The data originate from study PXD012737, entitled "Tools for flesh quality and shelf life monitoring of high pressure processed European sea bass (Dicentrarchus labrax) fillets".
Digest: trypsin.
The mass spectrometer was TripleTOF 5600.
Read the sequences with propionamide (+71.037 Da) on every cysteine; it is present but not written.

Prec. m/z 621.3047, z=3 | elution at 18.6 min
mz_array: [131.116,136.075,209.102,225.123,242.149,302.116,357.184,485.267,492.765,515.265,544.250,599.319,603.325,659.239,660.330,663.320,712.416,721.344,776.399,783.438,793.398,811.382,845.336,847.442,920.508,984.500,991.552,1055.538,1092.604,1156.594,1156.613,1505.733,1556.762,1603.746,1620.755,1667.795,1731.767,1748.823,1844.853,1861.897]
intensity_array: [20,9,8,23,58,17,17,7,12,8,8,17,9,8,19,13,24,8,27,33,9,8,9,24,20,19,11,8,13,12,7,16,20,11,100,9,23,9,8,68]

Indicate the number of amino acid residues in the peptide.
Number of residues: 15.

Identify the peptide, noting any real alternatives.
LQDWYTAHALNLNM[Oxidation]R (near certain, 99%)

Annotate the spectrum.
* 663.320 = y5
* 776.399 = y6
* 847.442 = y7
* 984.500 = y8
* 1055.538 = y9
* 1156.594 = y10
* 660.330 = y11^2
* 1505.733 = y12
* 1620.755 = y13
* 1748.823 = y14
* 242.149 = b2
* 920.508 = y8-64
* 1556.762 = y13-64
* 1603.746 = y13-17
* 1731.767 = y14-17
* 225.123 = b2-17
* 1861.897 = precursor
* 209.102 = int AH
* 136.075 = imm(Y)

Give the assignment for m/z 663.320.
The signal at m/z 663.320 is annotated y5: the last 5 residues (NLNMR), charge 1+.